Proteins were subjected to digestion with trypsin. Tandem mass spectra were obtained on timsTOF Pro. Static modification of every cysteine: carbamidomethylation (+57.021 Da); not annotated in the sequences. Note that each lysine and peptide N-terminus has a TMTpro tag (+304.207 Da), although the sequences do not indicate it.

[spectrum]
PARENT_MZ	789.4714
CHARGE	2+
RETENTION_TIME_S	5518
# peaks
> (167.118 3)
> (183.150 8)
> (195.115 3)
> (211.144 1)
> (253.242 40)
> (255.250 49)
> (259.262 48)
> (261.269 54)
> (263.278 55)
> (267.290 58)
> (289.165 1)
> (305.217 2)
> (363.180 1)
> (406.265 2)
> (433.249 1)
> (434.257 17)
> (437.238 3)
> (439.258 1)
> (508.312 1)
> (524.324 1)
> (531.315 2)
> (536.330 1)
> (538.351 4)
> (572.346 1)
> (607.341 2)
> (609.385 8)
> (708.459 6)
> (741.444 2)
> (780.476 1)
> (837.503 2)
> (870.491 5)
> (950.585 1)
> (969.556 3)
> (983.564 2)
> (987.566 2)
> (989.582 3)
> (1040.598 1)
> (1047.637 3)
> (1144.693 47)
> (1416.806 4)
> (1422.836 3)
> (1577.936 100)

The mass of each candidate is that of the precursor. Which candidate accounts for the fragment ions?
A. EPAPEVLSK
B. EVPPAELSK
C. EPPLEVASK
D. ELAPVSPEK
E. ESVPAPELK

C fits best. Looking at matched b and y ions, we get 7 for A, 5 for B, 14 for C, 2 for D and 2 for E.

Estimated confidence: 99%
Peaks accounted for: 305.217 [tag ion], 406.265 [a1], 434.257 [b1], 524.324 [y7++], 531.315 [b2], 538.351 [y2], 609.385 [y3], 708.459 [y4], 741.444 [b4], 780.476 [precursor-H2O++], 837.503 [y5], 870.491 [b5], 950.585 [y6], 969.556 [b6], 1040.598 [b7], 1047.637 [y7], 1144.693 [y8], 1577.936 [precursor]